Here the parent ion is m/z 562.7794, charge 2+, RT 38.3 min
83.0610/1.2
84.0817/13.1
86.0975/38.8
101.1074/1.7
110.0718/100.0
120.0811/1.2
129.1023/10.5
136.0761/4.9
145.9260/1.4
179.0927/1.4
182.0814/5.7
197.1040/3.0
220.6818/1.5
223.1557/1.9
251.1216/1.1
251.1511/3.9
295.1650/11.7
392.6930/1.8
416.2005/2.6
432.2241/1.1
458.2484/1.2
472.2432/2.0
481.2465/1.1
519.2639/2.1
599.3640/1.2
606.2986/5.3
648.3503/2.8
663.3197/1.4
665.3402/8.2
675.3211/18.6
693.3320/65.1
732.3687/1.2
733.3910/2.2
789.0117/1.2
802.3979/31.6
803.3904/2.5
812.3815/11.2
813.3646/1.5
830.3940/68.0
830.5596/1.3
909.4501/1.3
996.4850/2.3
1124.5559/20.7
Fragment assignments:
  182.0814 y1
  295.1650 y2
  432.2241 y3
  519.2639 b4
  606.2986 b5
  693.3320 b6
  830.3940 b7
  472.2432 b8++
  675.3211 b6-H2O
  812.3815 b7-H2O
  813.3646 b7-NH3
  665.3402 a6
  802.3979 a7
  1124.5559 p
  223.1557 int(HL-CO)
  251.1511 int(HL)
  86.0975 immonium L/I
  110.0718 immonium H
  120.0811 immonium F
  136.0761 immonium Y
Best candidate: RFSQSSHLY
Assignment confidence: 99%
Mods: none | Formula: C50H73N15O15 | Monoisotopic mass: 1123.5411 Da | Bonds covered: 5 of 8 | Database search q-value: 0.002 | Protein match: Zinc finger and BTB domain-containing protein 5 (ZBTB5, O15062) | Protein positions: 649-657 | Species: Homo sapiens | Observed mass: 1123.544 Da

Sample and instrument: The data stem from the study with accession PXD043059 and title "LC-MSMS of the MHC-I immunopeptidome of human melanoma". The specimen is from Homo sapiens. Tissue or cell lysis in CHAPS buffer, MHC I immunoprecipitation with W6/32 antibody beads, acid elution, C18 stage-tip peptide isolation; nanoLC-MS/MS on Orbitrap (Q Exactive HF / HF-X), positive mode, data-dependent acquisition. Sample conditions: extract: MHC class I immunoprecipitated peptides. No protease step here; the peptides were measured undigested.